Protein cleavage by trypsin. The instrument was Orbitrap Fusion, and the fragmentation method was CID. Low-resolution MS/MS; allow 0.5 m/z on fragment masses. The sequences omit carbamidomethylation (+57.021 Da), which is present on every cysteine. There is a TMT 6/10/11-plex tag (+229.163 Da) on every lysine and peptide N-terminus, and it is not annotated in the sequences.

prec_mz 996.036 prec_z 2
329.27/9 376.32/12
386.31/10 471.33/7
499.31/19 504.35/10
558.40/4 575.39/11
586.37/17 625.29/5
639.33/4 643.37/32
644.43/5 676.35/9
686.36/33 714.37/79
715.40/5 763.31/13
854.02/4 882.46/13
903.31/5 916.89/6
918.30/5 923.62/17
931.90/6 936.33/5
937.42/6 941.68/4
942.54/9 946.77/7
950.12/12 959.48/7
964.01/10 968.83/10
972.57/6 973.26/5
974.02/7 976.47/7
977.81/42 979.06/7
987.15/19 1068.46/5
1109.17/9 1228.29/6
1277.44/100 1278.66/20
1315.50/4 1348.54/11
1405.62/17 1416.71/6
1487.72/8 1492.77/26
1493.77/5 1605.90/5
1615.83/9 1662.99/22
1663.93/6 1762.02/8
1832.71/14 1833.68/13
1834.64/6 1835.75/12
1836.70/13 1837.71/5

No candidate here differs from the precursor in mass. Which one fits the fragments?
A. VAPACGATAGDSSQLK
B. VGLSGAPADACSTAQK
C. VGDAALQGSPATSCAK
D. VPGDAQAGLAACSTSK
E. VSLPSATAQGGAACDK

B, i.e. VGLSGAPADACSTAQK. Count the b and y ions that match: 5 for A, 27 for B, 9 for C, 6 for D and 6 for E.

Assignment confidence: 0.99
Fragment assignments: y1 (376.32), y2 (504.35), y3 (575.39), y4 (676.35), y5 (763.31), y6 (923.62), y10 (1277.44), y10²⁺ (639.33), y11 (1348.54), y12 (1405.62), y13 (1492.77), y14 (1605.90), y15 (1662.99), b1 (329.27), b2 (386.31), b3 (499.31), b4 (586.37), b5 (643.37), b6 (714.37), b8 (882.46), b10 (1068.46), b12 (1315.50), b13 (1416.71), b14 (1487.72), b15 (1615.83), y7-H2O (976.47), b5-H2O (625.29), a3 (471.33), a6 (686.36), precursor-H2O²⁺ (987.15), b5+i (644.43), b6+i (715.40), y13+i (1493.77), y15+i (1663.93)